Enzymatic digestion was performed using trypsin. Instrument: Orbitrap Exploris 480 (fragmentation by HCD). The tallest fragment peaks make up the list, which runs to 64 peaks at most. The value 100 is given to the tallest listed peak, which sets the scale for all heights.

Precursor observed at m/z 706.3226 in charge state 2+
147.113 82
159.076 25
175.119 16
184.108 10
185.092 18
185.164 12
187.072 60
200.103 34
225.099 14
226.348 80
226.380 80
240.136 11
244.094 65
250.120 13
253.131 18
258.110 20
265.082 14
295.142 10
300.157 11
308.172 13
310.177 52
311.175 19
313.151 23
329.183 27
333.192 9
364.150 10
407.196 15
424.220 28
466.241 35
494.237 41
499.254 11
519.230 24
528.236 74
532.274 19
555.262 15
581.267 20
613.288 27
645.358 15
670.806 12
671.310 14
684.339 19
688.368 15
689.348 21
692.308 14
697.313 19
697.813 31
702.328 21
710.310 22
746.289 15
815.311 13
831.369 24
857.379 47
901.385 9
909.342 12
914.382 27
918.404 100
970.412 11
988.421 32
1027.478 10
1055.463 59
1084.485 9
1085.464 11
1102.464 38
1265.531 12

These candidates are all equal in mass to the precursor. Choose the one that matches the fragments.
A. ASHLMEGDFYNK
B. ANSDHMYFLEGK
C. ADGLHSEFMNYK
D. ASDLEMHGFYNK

C: ADGLHSEFMNYK. Matched b and y ions per candidate: 6 for A, 3 for B, 20 for C and 6 for D.

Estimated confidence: near certain, 99%
Peaks accounted for: y1 = 147.113, a2 = 159.076, b2 = 187.072, internal HS = 225.099, b3 = 244.094, internal GLH = 308.172, y2 = 310.177, internal SEF = 364.150, y3-NH3 = 407.196, y3 = 424.220, a5 = 466.241, b5 = 494.237, y8-H2O²⁺ = 519.230, y8²⁺ = 528.236, y4 = 555.262, b6 = 581.267, y10²⁺ = 613.288, y11²⁺ = 670.806, y11²⁺ 13C = 671.310, b7-H2O = 692.308, precursor-H2O²⁺ = 697.313, precursor-NH3²⁺ = 697.813, y5 = 702.328, b7 = 710.310, y6 = 831.369, b8 = 857.379, y7-NH3 = 901.385, y7 = 918.404, b9-H2O = 970.412, b9 = 988.421, y8 = 1055.463, b10 = 1102.464, b11 = 1265.531